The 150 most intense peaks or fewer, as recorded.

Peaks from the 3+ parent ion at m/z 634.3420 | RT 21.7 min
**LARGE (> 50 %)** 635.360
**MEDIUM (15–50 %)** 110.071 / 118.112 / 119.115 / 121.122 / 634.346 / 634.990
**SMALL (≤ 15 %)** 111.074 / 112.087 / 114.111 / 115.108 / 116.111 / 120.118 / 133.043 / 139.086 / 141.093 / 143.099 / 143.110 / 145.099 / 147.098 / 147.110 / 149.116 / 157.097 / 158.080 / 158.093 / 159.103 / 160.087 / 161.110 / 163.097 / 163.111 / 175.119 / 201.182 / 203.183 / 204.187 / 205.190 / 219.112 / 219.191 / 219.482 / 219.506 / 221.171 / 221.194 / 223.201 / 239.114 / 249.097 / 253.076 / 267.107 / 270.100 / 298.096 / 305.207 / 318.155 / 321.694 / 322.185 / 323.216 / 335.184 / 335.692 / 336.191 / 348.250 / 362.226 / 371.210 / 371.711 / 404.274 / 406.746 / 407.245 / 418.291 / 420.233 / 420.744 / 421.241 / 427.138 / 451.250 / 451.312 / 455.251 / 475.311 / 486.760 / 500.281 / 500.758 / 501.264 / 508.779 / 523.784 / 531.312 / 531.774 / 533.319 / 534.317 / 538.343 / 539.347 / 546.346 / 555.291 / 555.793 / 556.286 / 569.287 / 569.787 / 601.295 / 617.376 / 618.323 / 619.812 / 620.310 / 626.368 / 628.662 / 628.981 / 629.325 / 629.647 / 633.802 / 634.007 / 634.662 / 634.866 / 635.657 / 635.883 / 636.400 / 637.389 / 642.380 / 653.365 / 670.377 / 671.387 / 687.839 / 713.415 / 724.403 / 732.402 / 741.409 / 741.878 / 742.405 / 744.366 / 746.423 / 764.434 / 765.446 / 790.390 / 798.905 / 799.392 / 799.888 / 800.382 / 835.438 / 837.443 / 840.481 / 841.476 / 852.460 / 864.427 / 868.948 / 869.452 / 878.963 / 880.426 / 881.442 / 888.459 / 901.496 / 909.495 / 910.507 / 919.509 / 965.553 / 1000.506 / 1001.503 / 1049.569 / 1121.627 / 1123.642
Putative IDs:
- [+304.2054]-DLHAVC[+57.0215]HEPSK[+304.2054], probability 99%
Intensity explained: 37% | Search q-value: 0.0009 | Stretches of unproven order: E8-P9
Fragment ions:
451.31  y1+
538.34  y2+
764.43  y4+
901.50  y5+
451.25  y5++
420.23  b1+
533.32  b2+
670.38  b3+
335.69  b3++
741.41  b4+
371.21  b4++
840.48  b5+
420.74  b5++
1000.51  b6+
500.76  b6++
569.29  b7++
746.42  y4-H2O+
642.38  a3+
713.42  a4+
628.66  precursor-NH3+++
322.19  internal-LHA
427.14  internal-C[+57.0215]HE
110.07  immonium H
133.04  immonium C(cam)
114.11  reporter
115.11  reporter
116.11  reporter
118.11  reporter
119.12  reporter
120.12  reporter
121.12  reporter
111.07  immonium H iso1
336.19  b3++ iso1
371.71  b4++ iso1
501.26  b6++ iso1
534.32  b2+ iso1
539.35  y2+ iso1
569.79  b7++ iso1
671.39  b3+ iso1
1001.50  b6+ iso1

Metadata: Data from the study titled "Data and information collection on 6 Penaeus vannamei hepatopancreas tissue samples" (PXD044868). The origin of the sample is Penaeus vannamei. The sample: material: hepatopancreas; treatment: white spot syndrome virus infection; time: 12 h post infection. Proteins were subjected to digestion with trypsin. Spectra were acquired on Q Exactive HF.